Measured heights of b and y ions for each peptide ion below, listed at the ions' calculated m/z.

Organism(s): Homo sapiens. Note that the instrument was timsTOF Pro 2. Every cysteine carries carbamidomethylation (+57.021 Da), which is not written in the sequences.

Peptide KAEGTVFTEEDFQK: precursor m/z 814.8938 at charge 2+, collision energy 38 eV
586.320 (9999) <b6>
733.388 (8139) <b7>
1207.548 (7104) <b11>
537.267 (6000) <y4>
1142.536 (4689) <y9>
834.436 (4206) <b8>
1243.584 (759) <y10>

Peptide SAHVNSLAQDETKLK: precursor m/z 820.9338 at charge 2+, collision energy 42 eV
395.204 (9999) <b4>
1253.576 (9696) <b12>
596.279 (9174) <b6>
932.505 (8344) <y8>
618.382 (8193) <y5>
733.409 (7817) <y6>
861.468 (7743) <y7>
296.135 (6918) <b3>
1246.664 (5185) <y11>
1132.621 (4135) <y10>
1045.589 (677) <y9>

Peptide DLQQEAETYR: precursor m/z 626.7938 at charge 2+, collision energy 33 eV
639.310 (9999) <y5>
568.273 (9716) <y4>
896.411 (8793) <y7>
485.235 (8651) <b4>
768.352 (7377) <y6>
338.182 (6879) <y2>
614.278 (6098) <b5>
439.230 (5390) <y3>
1024.469 (3618) <y8>
357.177 (3545) <b3>

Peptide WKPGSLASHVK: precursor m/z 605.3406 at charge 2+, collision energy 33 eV
895.500 (9999) <y9>
541.309 (3481) <y5>
315.182 (3322) <b2>
383.240 (2849) <y3>
1063.568 (2405) <b10>
470.272 (1645) <y4>

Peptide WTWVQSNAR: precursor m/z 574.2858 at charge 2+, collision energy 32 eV
575.290 (9999) <y5>
860.437 (9696) <y7>
447.231 (7431) <y4>
674.358 (6420) <y6>
961.485 (3615) <y8>
973.453 (372) <b8>

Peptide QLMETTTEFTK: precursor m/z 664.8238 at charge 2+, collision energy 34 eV
1087.498 (9999) <y9>
395.229 (8847) <y3>
827.415 (7616) <y7>
242.150 (7460) <b2>
956.457 (7460) <y8>
726.367 (7153) <y6>
1200.582 (6152) <y10>
625.319 (5922) <y5>
934.419 (5229) <b8>
373.190 (3845) <b3>
524.271 (1999) <y4>